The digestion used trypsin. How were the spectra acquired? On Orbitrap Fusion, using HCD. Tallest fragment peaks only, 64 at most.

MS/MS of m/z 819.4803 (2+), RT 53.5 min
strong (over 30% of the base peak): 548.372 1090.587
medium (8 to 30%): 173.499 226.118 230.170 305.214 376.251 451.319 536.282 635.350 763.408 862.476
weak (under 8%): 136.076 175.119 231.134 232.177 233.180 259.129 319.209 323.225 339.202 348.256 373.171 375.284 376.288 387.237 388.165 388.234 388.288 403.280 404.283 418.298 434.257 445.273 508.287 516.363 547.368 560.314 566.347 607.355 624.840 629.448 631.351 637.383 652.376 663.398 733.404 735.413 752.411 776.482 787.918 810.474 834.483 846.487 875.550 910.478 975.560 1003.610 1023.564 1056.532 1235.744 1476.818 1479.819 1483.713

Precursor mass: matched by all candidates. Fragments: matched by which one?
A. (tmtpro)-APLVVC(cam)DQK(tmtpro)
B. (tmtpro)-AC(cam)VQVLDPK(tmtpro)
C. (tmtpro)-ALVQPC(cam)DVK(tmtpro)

The peptide is (tmtpro)-AC(cam)VQVLDPK(tmtpro) (B).

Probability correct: 99%
Assigned peaks: 305.214 = cleaved tag, 348.256 = a_1, 376.251 = b_1, 388.165 = C(cam)VQ internal, 451.319 = y_1, 508.287 = a_2, 536.282 = b_2, 548.372 = y_2, 607.355 = a_3, 635.350 = b_3, 663.398 = y_3, 735.413 = a_4, 763.408 = b_4, 776.482 = y_4, 810.474 = p-H2O++, 834.483 = a_5, 862.476 = b_5, 875.550 = y_5, 975.560 = b_6, 1003.610 = y_6, 1090.587 = b_7